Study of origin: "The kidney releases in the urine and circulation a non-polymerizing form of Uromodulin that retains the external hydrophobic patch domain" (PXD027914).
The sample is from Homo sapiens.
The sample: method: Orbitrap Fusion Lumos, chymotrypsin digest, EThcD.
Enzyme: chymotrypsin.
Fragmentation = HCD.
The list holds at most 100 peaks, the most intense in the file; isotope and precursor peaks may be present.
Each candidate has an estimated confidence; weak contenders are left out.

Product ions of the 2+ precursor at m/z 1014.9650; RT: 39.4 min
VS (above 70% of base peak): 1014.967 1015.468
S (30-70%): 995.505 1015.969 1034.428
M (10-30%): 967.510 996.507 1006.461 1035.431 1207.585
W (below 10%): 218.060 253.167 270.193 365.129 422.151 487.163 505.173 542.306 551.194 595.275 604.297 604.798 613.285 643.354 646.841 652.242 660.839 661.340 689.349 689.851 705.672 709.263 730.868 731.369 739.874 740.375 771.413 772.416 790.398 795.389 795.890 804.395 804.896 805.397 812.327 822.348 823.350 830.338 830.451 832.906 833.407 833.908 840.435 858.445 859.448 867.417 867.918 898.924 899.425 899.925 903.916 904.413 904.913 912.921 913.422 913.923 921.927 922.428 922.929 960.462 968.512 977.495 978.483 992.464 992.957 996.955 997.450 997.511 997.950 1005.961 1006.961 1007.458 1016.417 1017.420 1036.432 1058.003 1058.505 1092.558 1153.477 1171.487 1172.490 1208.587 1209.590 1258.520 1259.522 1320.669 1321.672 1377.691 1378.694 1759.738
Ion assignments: 365.129 y2 | 422.151 y3 | 551.194 y4 | 652.242 y5 | 709.263 y6 | 822.348 y7 | 1034.428 y9 | 1171.487 y10 | 1258.520 y11 | 1759.738 y16 | 270.193 b2 | 542.306 b5 | 643.354 b6 | 771.413 b7 | 858.445 b8 | 995.505 b9 | 1092.558 b10 | 1207.585 b11 | 604.297 b11++ | 1320.669 b12 | 660.839 b12++ | 1377.691 b13 | 689.349 b13++ | 739.874 b14++ | 804.395 b15++ | 832.906 b16++ | 912.921 b17++ | 1153.477 y10-H2O | 253.167 b2-NH3 | 840.435 b8-H2O | 977.495 b9-H2O | 978.483 b9-NH3 | 730.868 b14-H2O++ | 795.389 b15-H2O++ | 903.916 b17-H2O++ | 904.413 b17-NH3++ | 830.451 a8 | 967.510 a9 | 1005.961 p-H2O++ | 1006.461 p-NH3++ | 1014.967 p++ | 218.060 int. GC(cam) | 613.285 int. PDLGTE | 604.798 b11++ isotope | 661.340 b12++ isotope | 689.851 b13++ isotope | 731.369 b14-H2O++ isotope | 740.375 b14++ isotope | 772.416 b7 isotope | 795.890 b15-H2O++ isotope | 804.896 b15++ isotope | 805.397 b15++ 2nd isotope | 823.350 y7 isotope | 833.407 b16++ isotope | 833.908 b16++ 2nd isotope | 859.448 b8 isotope | 904.913 b17-NH3++ isotope | 913.422 b17++ isotope | 913.923 b17++ 2nd isotope | 968.512 a9 isotope | 996.507 b9 isotope | 997.511 b9 2nd isotope | 1006.961 p-NH3++ isotope | 1007.458 p-NH3++ 2nd isotope | 1015.468 p++ isotope | 1015.969 p++ 2nd isotope | 1035.431 y9 isotope | 1036.432 y9 2nd isotope | 1172.490 y10 isotope | 1208.587 b11 isotope | 1209.590 b11 2nd isotope | 1259.522 y11 isotope | 1321.672 b12 isotope | 1378.694 b13 isotope
Sequence: LRGSQTQSHPDLGTEGC(cam)W
Probability: 0.99
Mass error: +1.7 ppm; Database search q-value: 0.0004; Precursor neutral mass: 2027.915 Da